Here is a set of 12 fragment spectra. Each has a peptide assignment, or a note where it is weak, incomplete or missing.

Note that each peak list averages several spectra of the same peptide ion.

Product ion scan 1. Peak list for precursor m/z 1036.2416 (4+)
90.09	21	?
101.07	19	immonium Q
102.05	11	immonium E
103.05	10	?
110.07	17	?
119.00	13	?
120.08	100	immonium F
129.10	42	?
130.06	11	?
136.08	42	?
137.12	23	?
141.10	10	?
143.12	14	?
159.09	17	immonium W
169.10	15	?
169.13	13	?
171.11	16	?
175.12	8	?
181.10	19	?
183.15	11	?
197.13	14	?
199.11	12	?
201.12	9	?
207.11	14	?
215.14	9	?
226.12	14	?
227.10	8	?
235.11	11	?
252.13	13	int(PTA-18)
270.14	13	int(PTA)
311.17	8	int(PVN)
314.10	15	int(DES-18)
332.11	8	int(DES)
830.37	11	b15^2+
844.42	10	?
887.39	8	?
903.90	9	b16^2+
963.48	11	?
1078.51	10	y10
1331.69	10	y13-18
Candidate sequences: {"AADNKKPVNSWTCEDFLAVDESFQPTAVGFAEALNNKD": "60%", "something else": "40%"}

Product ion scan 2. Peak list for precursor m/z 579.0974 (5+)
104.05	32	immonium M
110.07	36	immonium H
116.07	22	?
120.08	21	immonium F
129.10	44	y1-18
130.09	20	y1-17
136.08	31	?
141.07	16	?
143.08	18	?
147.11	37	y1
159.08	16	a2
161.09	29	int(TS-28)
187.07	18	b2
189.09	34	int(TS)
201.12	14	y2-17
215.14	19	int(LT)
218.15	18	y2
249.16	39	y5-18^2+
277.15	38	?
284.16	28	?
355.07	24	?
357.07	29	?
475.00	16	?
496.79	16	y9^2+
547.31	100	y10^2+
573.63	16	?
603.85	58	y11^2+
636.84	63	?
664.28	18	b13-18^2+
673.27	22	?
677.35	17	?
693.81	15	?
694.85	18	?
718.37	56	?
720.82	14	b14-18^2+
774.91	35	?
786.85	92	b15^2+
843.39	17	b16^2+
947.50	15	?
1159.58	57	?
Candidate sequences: {"ADMFGDRVDHGGSINILTSHRPSPLAK": "90%"}
Backbone bonds with an ion: 7 of 26

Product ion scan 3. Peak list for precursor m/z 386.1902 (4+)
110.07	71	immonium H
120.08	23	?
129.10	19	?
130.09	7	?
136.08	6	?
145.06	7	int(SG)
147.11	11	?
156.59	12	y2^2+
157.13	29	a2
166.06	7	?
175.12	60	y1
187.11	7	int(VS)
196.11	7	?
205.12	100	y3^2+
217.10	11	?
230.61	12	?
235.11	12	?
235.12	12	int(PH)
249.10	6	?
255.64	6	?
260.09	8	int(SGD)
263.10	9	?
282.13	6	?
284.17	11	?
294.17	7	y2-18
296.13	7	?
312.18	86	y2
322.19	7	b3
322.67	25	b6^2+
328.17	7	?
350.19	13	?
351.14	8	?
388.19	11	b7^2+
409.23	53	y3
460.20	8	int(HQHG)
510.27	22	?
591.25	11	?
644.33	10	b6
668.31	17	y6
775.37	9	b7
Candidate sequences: {"ALHQHGMVSGDPHR": "99%"}
Backbone bonds with an ion: 7 of 13

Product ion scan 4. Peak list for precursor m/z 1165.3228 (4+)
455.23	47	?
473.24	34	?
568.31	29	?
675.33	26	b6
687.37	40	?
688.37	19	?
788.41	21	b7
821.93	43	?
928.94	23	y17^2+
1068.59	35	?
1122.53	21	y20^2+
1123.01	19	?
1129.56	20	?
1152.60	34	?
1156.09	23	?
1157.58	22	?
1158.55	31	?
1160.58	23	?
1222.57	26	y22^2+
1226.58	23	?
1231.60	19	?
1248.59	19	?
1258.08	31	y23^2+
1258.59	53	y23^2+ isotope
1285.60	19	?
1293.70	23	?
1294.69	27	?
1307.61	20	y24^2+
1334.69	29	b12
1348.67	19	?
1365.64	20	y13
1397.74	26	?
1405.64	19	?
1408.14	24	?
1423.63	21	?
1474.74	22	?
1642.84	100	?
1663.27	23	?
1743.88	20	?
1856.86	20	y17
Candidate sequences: {"ADEVFLLQPAHIPWQVAEVAEAC(+57.02)VQPAHWSGDVDTLADM(+15.99)VVK": "60%", "something else": "40%"}

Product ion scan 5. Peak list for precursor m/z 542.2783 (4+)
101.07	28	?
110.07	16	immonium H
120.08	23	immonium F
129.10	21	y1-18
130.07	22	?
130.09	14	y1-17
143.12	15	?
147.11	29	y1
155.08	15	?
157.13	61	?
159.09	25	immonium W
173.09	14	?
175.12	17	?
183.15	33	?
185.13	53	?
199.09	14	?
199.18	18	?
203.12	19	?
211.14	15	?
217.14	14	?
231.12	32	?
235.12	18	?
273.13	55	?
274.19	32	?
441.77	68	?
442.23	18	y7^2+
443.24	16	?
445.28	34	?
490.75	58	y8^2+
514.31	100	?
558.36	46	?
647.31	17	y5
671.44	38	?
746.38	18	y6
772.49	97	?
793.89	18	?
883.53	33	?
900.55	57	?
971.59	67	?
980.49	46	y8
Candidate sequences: {"AN(+0.98)LSRNWVMIPHVTHFDK": "70%", "ANLSRN(+0.98)WVMIPHVTHFDK": "20%"}

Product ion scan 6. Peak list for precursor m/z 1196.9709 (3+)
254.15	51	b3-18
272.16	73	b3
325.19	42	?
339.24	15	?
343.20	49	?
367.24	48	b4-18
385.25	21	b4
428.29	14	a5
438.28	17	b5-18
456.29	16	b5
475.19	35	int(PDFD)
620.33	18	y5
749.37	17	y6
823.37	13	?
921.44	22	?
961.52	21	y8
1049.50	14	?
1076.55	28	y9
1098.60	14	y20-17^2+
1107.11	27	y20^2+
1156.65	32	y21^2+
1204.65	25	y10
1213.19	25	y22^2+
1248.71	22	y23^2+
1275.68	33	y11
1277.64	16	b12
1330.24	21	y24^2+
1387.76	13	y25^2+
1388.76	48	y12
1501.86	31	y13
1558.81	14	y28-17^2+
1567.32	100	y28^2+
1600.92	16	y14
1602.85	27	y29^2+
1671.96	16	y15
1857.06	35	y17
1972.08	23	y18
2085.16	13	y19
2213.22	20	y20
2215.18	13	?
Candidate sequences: {"AISIAPDFDYALVQIDGQAVILAKDLVESVMQR": "99%"}
Backbone bonds with an ion: 22 of 32

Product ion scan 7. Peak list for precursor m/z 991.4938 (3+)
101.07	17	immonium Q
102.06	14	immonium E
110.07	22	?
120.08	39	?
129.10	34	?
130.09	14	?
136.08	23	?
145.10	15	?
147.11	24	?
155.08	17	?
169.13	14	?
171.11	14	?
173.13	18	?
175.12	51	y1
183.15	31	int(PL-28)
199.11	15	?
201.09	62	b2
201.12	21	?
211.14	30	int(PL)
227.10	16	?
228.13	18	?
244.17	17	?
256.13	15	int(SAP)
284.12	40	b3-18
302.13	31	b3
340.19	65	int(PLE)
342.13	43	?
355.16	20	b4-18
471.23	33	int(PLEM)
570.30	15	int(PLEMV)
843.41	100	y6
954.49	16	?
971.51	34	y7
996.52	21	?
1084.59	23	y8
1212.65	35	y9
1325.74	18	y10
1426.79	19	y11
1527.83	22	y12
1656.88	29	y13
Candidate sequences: {"AETATDSAPLEMVETTIQLKPQEQWR": "90%"}
Backbone bonds with an ion: 11 of 25

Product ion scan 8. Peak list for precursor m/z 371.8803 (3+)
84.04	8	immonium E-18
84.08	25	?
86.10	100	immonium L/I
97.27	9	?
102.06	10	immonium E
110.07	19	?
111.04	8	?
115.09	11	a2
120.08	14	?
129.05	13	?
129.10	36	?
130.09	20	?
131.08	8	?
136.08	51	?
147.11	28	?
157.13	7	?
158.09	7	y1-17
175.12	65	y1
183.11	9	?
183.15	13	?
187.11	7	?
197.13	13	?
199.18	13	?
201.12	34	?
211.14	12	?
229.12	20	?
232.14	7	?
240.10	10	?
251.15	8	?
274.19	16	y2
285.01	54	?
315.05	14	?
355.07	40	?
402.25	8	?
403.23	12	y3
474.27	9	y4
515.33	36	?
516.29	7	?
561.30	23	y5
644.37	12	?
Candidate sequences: {"AATPLVSAEVR": "99%"}
Backbone bonds with an ion: 5 of 10

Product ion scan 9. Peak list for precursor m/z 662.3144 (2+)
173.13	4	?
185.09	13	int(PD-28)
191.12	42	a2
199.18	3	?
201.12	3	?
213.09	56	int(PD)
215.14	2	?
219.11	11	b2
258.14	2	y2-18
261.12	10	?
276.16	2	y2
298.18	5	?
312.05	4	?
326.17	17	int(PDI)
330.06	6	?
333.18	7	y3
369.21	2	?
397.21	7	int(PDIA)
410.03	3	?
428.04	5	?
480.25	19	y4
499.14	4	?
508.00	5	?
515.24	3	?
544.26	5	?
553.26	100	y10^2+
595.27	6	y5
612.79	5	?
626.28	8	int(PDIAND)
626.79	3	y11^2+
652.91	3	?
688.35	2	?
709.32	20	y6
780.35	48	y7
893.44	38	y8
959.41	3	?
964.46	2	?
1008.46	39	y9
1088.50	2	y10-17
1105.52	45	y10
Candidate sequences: {"AFPDIANDFGEK": "99%"}
Backbone bonds with an ion: 10 of 11

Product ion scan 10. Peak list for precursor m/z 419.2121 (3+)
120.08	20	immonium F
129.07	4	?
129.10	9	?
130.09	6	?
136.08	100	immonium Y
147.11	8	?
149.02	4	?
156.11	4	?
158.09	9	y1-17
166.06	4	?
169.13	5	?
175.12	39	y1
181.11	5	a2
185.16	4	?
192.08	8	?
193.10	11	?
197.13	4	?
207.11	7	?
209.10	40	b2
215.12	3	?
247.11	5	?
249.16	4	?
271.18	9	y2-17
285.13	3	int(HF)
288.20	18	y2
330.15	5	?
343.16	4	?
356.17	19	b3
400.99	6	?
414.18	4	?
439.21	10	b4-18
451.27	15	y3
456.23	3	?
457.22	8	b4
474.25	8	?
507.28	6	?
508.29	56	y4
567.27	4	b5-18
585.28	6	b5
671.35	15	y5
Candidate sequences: {"AHFTQYGYLR": "99%"}
Backbone bonds with an ion: 8 of 9

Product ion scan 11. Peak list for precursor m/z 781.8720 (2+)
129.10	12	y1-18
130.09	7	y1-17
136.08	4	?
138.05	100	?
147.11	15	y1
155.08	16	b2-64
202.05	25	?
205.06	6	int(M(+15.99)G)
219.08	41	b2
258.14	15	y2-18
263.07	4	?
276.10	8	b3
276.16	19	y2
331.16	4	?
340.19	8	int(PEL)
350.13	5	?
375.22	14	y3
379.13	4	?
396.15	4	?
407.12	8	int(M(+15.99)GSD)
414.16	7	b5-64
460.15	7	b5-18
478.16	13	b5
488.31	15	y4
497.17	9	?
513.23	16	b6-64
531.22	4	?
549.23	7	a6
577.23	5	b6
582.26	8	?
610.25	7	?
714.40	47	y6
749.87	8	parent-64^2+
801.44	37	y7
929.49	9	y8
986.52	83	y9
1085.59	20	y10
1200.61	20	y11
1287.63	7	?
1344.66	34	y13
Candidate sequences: {"AM(+15.99)GSDVGQSPELVEK": "99%"}
Backbone bonds with an ion: 12 of 14

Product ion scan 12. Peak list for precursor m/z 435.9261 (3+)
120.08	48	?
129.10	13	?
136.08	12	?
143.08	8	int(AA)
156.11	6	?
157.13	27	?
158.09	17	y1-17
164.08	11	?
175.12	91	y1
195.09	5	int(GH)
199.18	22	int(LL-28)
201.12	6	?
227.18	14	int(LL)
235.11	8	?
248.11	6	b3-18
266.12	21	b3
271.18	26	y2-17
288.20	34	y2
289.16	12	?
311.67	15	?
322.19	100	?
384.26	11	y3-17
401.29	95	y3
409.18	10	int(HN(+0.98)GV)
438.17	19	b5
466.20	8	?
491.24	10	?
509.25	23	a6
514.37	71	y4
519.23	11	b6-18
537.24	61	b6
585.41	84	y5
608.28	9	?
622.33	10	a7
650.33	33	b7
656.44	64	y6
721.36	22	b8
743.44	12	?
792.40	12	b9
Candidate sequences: {"AGHN(+0.98)GVLAALLLR": "99%"}
Backbone bonds with an ion: 9 of 12

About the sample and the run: The sample comes from Escherichia coli. Peptide fragmentation: HCD.